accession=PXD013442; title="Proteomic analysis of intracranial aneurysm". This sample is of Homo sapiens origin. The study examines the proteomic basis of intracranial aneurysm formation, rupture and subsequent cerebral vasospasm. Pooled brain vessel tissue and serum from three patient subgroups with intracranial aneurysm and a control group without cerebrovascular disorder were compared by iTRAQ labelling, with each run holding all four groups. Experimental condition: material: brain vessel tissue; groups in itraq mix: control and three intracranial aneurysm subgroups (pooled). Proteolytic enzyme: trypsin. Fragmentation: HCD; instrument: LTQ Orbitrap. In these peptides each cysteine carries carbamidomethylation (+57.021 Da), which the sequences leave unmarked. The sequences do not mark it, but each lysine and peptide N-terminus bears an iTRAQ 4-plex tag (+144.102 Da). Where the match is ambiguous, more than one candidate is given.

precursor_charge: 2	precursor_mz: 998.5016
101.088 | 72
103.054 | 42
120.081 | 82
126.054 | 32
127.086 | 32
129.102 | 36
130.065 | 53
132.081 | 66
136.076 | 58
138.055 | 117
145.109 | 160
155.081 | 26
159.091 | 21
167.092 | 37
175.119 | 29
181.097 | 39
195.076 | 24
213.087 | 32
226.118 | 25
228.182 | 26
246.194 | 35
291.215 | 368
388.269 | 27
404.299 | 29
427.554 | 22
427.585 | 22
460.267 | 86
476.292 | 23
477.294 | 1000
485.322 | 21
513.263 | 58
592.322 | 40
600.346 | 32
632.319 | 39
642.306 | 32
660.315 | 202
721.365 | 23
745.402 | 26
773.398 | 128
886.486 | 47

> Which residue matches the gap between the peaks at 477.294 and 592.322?
The gap comes to 115.028. The residue that fits is aspartate (D), residue mass 115.027.

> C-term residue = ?
Lysine (K).

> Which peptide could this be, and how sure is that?
MGPTELLIEM[Oxidation]EDWK - 99%

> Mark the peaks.
y1 at 291.215; y2 at 477.294; y3 at 592.322; y4 at 721.365; b5 at 660.315; b6 at 773.398; b7 at 886.486; y2-17 at 460.267; b4-18 at 513.263; b5-18 at 642.306; a5 at 632.319; a6 at 745.402; internal GP-28 at 127.086; internal GP at 155.081; Imm-W at 159.091; whole tag at 145.109

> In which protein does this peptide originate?
Fibrinogen beta chain (FGB, P02675), residues 335 to 348.

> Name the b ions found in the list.
b5, b6 and b7.

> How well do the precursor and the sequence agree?
The calculated m/z equals 998.5041; accordingly, the error equals -2.5 ppm.